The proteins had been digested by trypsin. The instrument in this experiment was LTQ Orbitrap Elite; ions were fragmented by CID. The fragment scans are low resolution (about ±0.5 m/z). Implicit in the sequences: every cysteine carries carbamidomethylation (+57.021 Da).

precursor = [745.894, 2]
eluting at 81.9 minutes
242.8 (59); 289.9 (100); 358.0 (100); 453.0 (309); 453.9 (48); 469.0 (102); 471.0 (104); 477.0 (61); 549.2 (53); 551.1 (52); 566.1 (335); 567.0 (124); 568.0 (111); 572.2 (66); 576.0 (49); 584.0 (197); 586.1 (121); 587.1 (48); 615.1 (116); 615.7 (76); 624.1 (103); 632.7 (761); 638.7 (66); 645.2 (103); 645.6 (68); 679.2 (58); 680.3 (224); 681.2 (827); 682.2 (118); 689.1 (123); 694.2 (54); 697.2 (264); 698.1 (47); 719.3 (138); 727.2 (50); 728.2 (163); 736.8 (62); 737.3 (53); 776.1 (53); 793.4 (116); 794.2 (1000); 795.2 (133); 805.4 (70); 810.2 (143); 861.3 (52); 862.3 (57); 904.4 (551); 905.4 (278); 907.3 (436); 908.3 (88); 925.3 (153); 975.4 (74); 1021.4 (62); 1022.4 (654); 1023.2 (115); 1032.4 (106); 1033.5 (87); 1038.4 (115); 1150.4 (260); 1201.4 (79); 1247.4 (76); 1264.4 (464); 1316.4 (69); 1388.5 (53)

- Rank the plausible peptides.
  LLNQDIIDLYDR
Assignment confidence: 0.99

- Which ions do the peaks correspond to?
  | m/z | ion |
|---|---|
| 289.9 | y2 |
| 453.0 | y3 |
| 566.1 | y4 |
| 681.2 | y5 |
| 794.2 | y6 |
| 907.3 | y7 |
| 1022.4 | y8 |
| 1150.4 | y9 |
| 1264.4 | y10 |
| 632.7 | y10²⁺ |
| 689.1 | y11²⁺ |
| 469.0 | b4 |
| 584.0 | b5 |
| 697.2 | b6 |
| 810.2 | b7 |
| 925.3 | b8 |
| 1038.4 | b9 |
| 1201.4 | b10 |
| 1316.4 | b11 |
| 549.2 | y4-NH3 |
| 776.1 | y6-H2O |
| 1247.4 | y10-NH3 |
| 679.2 | b6-H2O |
| 1021.4 | b9-NH3 |
| 680.3 | y11-H2O²⁺ or b6-NH3 |
| 736.8 | precursor-H2O²⁺ |
| 453.9 | y3+i |
| 682.2 | y5+i |
| 698.1 | b6+i |
| 795.2 | y6+i |
| 1023.2 | y8+i |

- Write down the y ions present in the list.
  y2, y3, y4, y5, y6, y7, y8, y9, y10 and y11.

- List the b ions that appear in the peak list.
  b4, b5, b6, b7, b8, b9, b10 and b11.

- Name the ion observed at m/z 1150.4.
  Peak m/z 1150.4 -> y9: the last 9 residues (QDIIDLYDR), charge 1+.

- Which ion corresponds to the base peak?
  It is y6 at m/z 794.2: the last 6 residues (IDLYDR), charge 1+.